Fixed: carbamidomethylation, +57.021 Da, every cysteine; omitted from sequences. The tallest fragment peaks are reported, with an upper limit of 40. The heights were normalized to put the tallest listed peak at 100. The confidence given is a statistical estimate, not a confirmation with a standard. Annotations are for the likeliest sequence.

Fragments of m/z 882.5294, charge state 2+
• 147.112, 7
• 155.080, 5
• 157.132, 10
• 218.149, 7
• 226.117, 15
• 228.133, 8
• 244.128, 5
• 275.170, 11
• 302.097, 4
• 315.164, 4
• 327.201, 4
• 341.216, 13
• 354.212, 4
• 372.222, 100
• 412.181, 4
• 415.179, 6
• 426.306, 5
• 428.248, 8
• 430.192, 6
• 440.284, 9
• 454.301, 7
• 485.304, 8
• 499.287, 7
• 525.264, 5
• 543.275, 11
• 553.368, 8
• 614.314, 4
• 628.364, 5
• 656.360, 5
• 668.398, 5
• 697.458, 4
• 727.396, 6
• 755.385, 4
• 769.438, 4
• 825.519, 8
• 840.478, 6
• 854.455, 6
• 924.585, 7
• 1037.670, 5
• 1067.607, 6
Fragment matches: 147.112 = y1+ +K, 218.149 = y2+ +A, 275.170 = y3+ +G, 372.222 = y4+ +P, 485.304 = y5+ +I, 697.458 = y7+ +VL, 825.519 = y9+ +GA, 924.585 = y10+ +V, 1037.670 = y11+ +I, 428.248 = b4+, 499.287 = b5+ +A, 614.314 = b6+ +D, 727.396 = b7+ +L, 840.478 = b8+ +I, 1067.607 = b11+ +VGA, 354.212 = y4-H2O+, 157.132 = a2+, 155.080 = int. PG, 226.117 = int. PGA, 228.133 = int. VGA, 244.128 = int. KD, 302.097 = int. DAD, 315.164 = int. KDA, 327.201 = int. VGAV, 341.216 = int. IVGA, 415.179 = int. DADL, 430.192 = int. KDAD
Leading candidate: AIKDADLIVGAVLIPGAK
Probability correct: 0.99
Chemical formula: C81H142N20O23 | Matched intensity: 78% | Bond coverage: 12 of 17 | Source protein: Alanine dehydrogenase (Fjoh_0022, A5FP13) | Location: 228-245 | Measured neutral mass: 1763.044 Da

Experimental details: Taxonomy: Flavobacterium johnsoniae UW101. Enzyme used for proteolysis: trypsin. Data were collected on Orbitrap Fusion Lumos.